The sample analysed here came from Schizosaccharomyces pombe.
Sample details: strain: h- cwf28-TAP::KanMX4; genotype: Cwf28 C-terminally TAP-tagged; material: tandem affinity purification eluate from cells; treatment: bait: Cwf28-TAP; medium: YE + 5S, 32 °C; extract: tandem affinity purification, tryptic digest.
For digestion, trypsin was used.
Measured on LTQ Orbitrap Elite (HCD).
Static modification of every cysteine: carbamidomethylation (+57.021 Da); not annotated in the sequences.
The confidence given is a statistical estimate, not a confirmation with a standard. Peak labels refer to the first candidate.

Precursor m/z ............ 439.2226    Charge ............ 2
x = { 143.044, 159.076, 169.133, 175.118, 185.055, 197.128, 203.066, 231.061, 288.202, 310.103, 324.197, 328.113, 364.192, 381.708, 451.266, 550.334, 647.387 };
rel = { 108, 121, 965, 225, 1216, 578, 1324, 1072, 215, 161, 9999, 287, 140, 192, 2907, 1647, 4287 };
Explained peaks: 169.133 = internal PV-CO; 175.118 = y(1); 197.128 = internal PV; 203.066 = a(2); 231.061 = b(2); 288.202 = y(2); 310.103 = b(3)-H2O; 324.197 = y(5)++; 328.113 = b(3); 381.708 = y(6)++; 451.266 = y(3); 550.334 = y(4); 647.387 = y(5)
Peptide call: DDPVYIR - 0.99
Modifications: none
Elemental formula: C39H60N10O13
Share of listed intensity explained: 94%
Bonds covered: 6 of 6
Protein match: Pre-mRNA-processing protein 45 (prp45, Q09882)
Organism: Schizosaccharomyces pombe
Observed mass: 876.431 Da